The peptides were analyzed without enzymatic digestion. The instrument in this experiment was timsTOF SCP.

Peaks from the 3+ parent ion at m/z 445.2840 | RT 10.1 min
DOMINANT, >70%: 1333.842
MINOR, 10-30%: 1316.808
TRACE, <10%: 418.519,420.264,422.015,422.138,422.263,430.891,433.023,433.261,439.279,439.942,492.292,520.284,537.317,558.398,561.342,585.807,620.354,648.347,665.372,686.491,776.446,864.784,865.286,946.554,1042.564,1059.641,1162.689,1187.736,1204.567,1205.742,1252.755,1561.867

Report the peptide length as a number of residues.
It contains 11 residues.

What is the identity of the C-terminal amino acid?
Residue: lysine (K).

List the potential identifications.
1) RIYSQKIGIKK [99%]

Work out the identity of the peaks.
b3 433.261
prec-H2O^3 439.279
a4 492.292
b4 520.284
y5 558.398
a5 620.354
b5 648.347
y6 686.491
b6 776.446
b8 946.554
b9 1059.641
b10 1187.736
prec 1333.842

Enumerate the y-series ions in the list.
y5 and y6.

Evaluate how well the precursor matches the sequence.
That is an error of +4.5 ppm, since the calculated m/z is 445.2820.

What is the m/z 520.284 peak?
At m/z 520.284: b4, corresponding to the first 4 residues (RIYS), charge 1+.

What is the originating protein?
Elongation factor-like GTPase 1 (EFL1, Q7Z2Z2), residues 250 to 260.